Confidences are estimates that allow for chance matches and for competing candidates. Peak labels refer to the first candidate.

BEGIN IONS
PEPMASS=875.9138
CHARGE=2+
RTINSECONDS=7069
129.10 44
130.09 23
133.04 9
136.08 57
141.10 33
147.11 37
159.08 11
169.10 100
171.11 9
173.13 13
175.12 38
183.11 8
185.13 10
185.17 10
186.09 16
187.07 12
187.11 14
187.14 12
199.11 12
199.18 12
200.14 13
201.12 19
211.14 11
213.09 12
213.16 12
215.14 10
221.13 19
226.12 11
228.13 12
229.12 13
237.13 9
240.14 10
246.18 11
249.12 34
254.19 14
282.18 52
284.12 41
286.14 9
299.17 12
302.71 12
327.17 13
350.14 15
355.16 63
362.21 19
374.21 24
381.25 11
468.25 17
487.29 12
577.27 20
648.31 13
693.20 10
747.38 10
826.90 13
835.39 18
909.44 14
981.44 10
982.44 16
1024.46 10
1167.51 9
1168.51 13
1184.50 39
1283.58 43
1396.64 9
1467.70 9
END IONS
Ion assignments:
147.11 y1
246.18 y2
909.44 y7
1024.46 y8
1184.50 y9
1283.58 y10
1396.64 y11
1467.70 y12
187.07 b2
284.12 b3
355.16 b4
468.25 b5
129.10 y1-H2O
130.09 y1-NH3
159.08 a2
327.17 a4
240.14 internal-APA
282.18 internal-PAI
381.25 internal-PAIV
133.04 immonium C(cam)
Matches:
#1 DAPAIVC[Carbamidomethyl]DEC[Carbamidomethyl]QFVVK | 0.99
Molecular formula: C75H119N19O25S2
Share of listed intensity explained: 38%
Termini: one end was not made by the enzyme

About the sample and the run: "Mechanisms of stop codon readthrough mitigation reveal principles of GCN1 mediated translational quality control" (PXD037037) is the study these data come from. The study covers Caenorhabditis elegans and Homo sapiens. Proteins were proteolysed with trypsin. Setup: Q Exactive HF, HCD.